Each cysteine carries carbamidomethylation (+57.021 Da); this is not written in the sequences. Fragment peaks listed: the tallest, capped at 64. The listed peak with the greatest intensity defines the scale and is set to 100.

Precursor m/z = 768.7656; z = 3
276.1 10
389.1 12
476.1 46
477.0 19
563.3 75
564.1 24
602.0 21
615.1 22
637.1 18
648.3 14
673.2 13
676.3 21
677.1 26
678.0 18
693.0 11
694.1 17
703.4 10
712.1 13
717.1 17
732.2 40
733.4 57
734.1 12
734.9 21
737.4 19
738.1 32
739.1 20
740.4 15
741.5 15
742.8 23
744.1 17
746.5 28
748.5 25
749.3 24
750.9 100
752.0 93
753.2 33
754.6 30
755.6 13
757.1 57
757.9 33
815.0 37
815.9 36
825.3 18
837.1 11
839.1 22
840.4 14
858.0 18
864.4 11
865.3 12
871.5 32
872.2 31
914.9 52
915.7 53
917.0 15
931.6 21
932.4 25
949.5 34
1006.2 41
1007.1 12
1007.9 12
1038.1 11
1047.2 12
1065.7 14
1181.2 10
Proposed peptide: LVNDSLQDQLLLLYLSSITR
Confidence: probable
Also possible: n/a
Modified residues: none
Formula: C103H174N26O33
Precursor error: +0.6 ppm
Share of listed intensity explained: 31%
Order taken from the database: L1-D4, S5-L12, T19-R20
Matched peaks: 276.1 = y2 | 389.1 = y3 | 476.1 = y4 | 563.3 = y5 | 676.3 = y6 | 932.4 = y16²⁺ | 677.1 = b12²⁺ | 733.4 = b13²⁺ | 815.0 = b14²⁺ | 871.5 = b15²⁺ | 914.9 = b16²⁺ | 949.5 = b17-H2O²⁺ | 1006.2 = b18-H2O²⁺ | 1065.7 = y9 or b19²⁺ | 477.0 = y4 13C | 564.1 = y5 13C

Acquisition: The protein sample was treated with trypsin for digestion. Note that fragmentation was by CID. Fragments were measured at unit resolution, so match them within 0.5 m/z.